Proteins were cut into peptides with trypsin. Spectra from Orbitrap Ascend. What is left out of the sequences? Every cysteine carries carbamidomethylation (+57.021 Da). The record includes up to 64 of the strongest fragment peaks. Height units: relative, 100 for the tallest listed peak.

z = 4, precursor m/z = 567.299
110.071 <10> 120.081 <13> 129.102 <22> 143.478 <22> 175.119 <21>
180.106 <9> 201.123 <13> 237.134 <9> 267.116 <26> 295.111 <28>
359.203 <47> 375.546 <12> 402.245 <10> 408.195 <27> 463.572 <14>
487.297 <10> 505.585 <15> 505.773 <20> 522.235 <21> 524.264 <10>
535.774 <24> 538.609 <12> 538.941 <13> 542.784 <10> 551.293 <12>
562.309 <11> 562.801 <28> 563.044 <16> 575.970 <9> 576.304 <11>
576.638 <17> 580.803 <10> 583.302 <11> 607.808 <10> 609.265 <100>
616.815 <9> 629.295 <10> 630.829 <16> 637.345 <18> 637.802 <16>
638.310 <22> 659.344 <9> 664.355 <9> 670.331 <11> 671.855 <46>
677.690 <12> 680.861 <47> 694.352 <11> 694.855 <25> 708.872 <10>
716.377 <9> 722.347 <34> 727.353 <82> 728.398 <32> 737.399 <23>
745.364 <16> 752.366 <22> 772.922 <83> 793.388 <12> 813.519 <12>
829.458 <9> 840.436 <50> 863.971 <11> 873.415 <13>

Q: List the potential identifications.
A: KVHINGCHTLLSLALSM[Dioxidation]PSR (90%)

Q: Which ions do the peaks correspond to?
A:
- immonium H, 110.071
- y1, 175.119
- y3(2+), 180.106
- int. LS, 201.123
- int. VH, 237.134
- y3, 359.203
- y4, 522.235
- b9(2+), 524.264
- parent-H2O(4+), 562.801
- parent-NH3(4+), 563.044
- b10(2+), 580.803
- y5, 609.265
- b11(2+), 637.345
- b12-H2O(2+), 671.855
- b12(2+), 680.861
- y6, 722.347
- b13-H2O(2+), 728.398
- b13(2+), 737.399
- b14(2+), 772.922
- y7, 793.388
- b15(2+), 829.458
- b16-H2O(2+), 863.971

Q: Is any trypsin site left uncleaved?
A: Missed sites: 1, after K1.

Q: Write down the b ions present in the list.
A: b9, b10, b11, b12, b13, b14 and b15.